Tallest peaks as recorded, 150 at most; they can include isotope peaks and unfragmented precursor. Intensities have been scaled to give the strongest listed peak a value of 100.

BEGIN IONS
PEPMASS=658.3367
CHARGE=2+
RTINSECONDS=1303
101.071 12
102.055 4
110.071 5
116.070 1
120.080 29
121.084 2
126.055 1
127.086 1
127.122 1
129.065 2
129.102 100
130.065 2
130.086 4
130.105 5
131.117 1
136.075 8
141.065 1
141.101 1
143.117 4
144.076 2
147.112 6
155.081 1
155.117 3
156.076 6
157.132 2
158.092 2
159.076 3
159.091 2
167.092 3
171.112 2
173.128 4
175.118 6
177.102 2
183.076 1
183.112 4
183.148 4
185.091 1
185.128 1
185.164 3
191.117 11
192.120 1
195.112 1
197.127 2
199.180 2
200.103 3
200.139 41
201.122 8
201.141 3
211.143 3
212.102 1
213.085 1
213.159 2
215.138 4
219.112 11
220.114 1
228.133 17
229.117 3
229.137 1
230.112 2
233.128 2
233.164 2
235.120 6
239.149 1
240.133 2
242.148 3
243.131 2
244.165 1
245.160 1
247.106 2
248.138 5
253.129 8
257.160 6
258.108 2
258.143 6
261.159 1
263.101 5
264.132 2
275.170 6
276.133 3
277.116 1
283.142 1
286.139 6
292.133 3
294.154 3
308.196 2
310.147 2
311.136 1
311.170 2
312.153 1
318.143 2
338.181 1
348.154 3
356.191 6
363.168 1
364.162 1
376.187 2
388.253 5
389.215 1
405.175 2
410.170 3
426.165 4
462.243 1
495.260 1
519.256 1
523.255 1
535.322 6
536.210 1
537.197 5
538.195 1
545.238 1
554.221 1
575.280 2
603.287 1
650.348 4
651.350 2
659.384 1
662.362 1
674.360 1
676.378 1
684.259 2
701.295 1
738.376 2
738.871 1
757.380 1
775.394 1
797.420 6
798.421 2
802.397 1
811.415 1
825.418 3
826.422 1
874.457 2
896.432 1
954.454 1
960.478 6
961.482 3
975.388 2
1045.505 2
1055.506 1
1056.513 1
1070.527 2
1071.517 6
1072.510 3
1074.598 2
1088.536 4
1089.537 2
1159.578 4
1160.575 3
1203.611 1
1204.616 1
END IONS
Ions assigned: 147.112 = y_1, 275.170 = y_2, 388.253 = y_3, 535.322 = y_4, 650.348 = y_5, 797.420 = y_6, 960.478 = y_7, 1088.536 = y_8, 1159.578 = y_9, 228.133 = b_2, 356.191 = b_3, 519.256 = b_4, 130.086 = y_1-NH3, 257.160 = y_2-H2O, 258.143 = y_2-NH3, 1070.527 = y_8-H2O, 1071.517 = y_8-NH3, 338.181 = b_3-H2O, 129.102 = a_1, 200.139 = a_2, 200.103 = int AQ, 233.164 = int FL-CO, 242.148 = int LQ, 261.159 = int FL, 263.101 = int FD, 283.142 = int YF-CO, 311.136 = int YF, 363.168 = int AQY, 376.187 = int DFL, 389.215 = int FLQ, 410.170 = int FDF, 426.165 = int YFD, 523.255 = int FDFL, 554.221 = int QYFD, 101.071 = immonium Q, 120.080 = immonium F, 136.075 = immonium Y, 121.084 = immonium F 13C, 130.105 = a_1 13C, 201.141 = a_2 13C, 229.137 = b_2 13C, 651.350 = y_5 13C, 798.421 = y_6 13C, 961.482 = y_7 13C, 1089.537 = y_8 13C, 1160.575 = y_9 13C
Possible sequences:
#1 [+57.0215]-VAQYFDFLQK, 85%
Modified residues: carbamidomethylation on the N-terminus
Molecular formula: C63H90N14O17
Monoisotopic mass: 1314.6608 Da
Explained intensity: 58%
Observed mass: 1314.659 Da
Stretches of unproven order: none

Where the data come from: Digest: trypsin. Spectra were acquired by HCD fragmentation; the instrument was Q Exactive HF.